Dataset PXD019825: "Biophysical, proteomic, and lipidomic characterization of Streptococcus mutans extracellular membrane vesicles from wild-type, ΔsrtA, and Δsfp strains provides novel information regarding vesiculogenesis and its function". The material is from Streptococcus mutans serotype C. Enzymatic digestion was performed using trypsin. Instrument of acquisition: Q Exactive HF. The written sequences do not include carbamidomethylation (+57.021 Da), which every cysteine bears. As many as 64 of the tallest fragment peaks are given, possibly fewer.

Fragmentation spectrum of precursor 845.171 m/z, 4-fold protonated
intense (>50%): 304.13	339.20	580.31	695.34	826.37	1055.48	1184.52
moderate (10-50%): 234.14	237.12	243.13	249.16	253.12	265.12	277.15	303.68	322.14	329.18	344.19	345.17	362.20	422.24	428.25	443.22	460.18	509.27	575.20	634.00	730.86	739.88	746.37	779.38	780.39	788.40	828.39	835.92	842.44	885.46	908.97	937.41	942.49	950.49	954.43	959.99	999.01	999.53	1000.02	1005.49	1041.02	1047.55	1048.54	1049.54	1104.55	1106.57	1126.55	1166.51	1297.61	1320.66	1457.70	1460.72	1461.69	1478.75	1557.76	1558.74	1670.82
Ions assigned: 234.14 y2; 237.12 internal YT-CO; 243.13 internal LE; 249.16 internal YL-CO; 265.12 internal YT; 277.15 internal YL; 339.20 internal PIQ; 344.19 y3-H2O; 345.17 y3-NH3; 362.20 y3; 443.22 b4; 509.27 y4; 580.31 y5; 695.34 y6; 730.86 b14-H2O(2+); 739.88 b14(2+); 788.40 b15(2+); 826.37 y7; 842.44 b8; 908.97 b17(2+); 937.41 y8-NH3; 950.49 b18-H2O(2+); 954.43 y8; 1005.49 b9; 1041.02 b19(2+); 1055.48 y9; 1126.55 precursor(3+); 1166.51 y10-H2O; 1184.52 y10; 1297.61 y11; 1320.66 b12; 1460.72 b14-H2O; 1478.75 b14
Candidate peptides: {"KAQDGKDVYTTLSAPIQTYLETQMDAFQSK": "secure"}
Modifications: none; Elemental formula: C148H233N37O51S; Intensity explained: 59%; Backbone bonds with an ion: 17 of 29